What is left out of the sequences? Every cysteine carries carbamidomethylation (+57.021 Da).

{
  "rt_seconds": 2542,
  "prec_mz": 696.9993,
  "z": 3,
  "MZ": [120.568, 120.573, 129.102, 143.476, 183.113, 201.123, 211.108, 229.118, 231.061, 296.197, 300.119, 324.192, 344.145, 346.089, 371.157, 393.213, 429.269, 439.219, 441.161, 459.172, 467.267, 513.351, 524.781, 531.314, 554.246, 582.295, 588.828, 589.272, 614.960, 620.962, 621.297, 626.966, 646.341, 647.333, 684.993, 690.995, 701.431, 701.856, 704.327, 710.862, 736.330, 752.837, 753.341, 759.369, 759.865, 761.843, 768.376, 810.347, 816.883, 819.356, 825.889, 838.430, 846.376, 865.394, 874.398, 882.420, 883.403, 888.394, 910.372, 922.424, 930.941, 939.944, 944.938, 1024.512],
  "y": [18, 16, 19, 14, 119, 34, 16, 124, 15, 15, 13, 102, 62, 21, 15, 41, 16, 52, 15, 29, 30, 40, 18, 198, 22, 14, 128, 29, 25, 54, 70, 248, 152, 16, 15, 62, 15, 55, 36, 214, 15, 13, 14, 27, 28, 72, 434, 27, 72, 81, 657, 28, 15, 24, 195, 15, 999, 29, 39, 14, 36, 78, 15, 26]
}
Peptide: [-17.0265]-QVLDDDEDDGFRSTPLRK (confidence 99%)
Formula: C88H137N25O34; Theoretical neutral mass: 2087.9760 Da; Error: +0.0 ppm; Intensity explained: 84%; Backbone bonds with an ion: 11 of 17; Measured neutral mass: 2087.976 Da; Order not shown by the fragments: Q1-V2, G10-F11, S13-T14, P15-K18
Fragment assignments: 513.35: y_4 | 701.43: y_6 | 429.27: y_7++ | 531.31: y_9++ | 588.83: y_10++ | 646.34: y_11++ | 710.86: y_12++ | 768.38: y_13++ | 825.89: y_14++ | 883.40: y_15++ | 589.27: y_15+++ | 939.94: y_16++ | 626.97: y_16+++ | 211.11: b_2 | 324.19: b_3 | 439.22: b_4 | 554.25: b_5 | 129.10: y_1-H2O | 701.86: y_12-H2O++ | 759.37: y_13-H2O++ | 759.87: y_13-NH3++ | 816.88: y_14-H2O++ | 874.40: y_15-H2O++ | 930.94: y_16-H2O++ | 183.11: a_2 | 296.20: a_3 | 691.00: parent-H2O+++ | 201.12: internal LD-CO | 229.12: internal LD | 231.06: internal DD | 344.15: internal LDD | 346.09: internal DDD | 459.17: internal LDDD

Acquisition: The sample derives from Caenorhabditis elegans. Recorded for this sample: treatment: BS3 cross-linking; dose: 0.5 mM BS3; extract: in-gel trypsin digest of cross-linked bands. enzyme=trypsin. Run on Orbitrap Ascend.